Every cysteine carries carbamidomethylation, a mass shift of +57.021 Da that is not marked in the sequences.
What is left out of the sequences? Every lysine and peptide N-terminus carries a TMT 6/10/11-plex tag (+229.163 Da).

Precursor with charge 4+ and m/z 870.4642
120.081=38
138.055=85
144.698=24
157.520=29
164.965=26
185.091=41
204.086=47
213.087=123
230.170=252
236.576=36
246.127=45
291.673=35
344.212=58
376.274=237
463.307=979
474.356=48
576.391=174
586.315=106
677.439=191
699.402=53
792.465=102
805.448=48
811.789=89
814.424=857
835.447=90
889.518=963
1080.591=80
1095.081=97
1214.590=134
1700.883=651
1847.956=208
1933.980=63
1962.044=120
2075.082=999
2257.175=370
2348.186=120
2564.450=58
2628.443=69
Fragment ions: y1 = 376.274, y2 = 463.307, y3 = 576.391, y4 = 677.439, y5 = 792.465, y6 = 889.518, b1 = 344.212, b3 = 586.315, b4 = 699.402, b5 = 814.424, b11 = 1700.883, b12 = 1847.956, b14 = 2075.082, b16 = 2348.186, internal DP-CO = 185.091, internal DP = 213.087, F immonium = 120.081, cleaved tag = 230.170
Candidate peptides: {"NNQLDPTSKEDFLNICIEPDTISK": "99%"}
PTMs: only the fixed ones | Formula: C143[13C]12H251N34[15N]3O50S | Theoretical neutral mass: 3477.8270 Da | Precursor mass error: +0.2 ppm | Intensity explained: 79% | Bonds covered: 14 of 23 | Source protein: Acylglycerol kinase, mitochondrial (AGK, Q53H12) | Residues: 319-342 | Protein's organism: Homo sapiens | Residues whose order the peaks leave open: N2-Q3, P6-D11, L13-N14, I15-C16, I17-E18

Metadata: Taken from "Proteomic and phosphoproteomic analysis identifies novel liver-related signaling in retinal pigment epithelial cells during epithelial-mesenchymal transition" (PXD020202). Material from Homo sapiens was analysed. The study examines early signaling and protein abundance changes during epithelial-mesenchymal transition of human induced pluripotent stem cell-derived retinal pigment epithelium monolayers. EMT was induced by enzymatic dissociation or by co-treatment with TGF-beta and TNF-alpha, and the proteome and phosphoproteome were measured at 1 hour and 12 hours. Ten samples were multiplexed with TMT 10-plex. Recorded for this sample: strain: hiPSC-derived retinal pigment epithelium (from IMR-90 fibroblast iPSCs); material: cells. Protease for the digest: trypsin. For these measurements the instrument was Q Exactive. Fragments with a clear isotope pattern were recalculated as singly charged ions.